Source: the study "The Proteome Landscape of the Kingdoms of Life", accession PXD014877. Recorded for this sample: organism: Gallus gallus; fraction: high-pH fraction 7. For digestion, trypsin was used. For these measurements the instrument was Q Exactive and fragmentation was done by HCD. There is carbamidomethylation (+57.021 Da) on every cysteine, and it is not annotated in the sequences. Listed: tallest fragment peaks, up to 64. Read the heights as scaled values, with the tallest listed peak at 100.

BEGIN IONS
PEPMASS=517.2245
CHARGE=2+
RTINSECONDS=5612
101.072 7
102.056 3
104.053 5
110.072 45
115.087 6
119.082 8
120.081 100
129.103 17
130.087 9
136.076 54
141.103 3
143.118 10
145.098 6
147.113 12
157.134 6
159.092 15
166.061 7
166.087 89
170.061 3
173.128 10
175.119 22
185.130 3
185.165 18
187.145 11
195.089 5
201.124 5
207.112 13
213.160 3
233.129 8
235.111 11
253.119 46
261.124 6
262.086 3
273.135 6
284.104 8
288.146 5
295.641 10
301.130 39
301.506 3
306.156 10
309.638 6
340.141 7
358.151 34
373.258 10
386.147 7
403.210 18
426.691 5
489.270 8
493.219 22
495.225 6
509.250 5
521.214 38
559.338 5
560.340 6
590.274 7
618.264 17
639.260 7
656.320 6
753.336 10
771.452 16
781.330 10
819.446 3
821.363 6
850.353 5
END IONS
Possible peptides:
1) YHGYPYSF	0.99
Molecular formula: C52H60N10O13
Mass error: +0.3 ppm
Backbone bonds with an ion: 6 of 7
Cleavage: one end was not made by the enzyme
Order not shown by the fragments: Y1-H2
Ions assigned: 110.07 imm. H | 120.08 imm. F | 136.08 imm. Y | 166.09 y1+ | 195.09 int. HG | 233.13 int. YP-CO | 235.11 y2-H2O+ | 253.12 y2+ | 261.12 int. YP | 273.14 a2+ | 301.13 b2+ | 309.64 b5++ | 340.14 b3-H2O+ | 358.15 b3+ | 426.69 y7-H2O++ | 493.22 a4+ | 495.23 y4-H2O+ | 521.21 b4+ | 590.27 a5+ | 618.26 b5+ | 753.34 a6+ | 781.33 b6+ | 850.35 b7-H2O+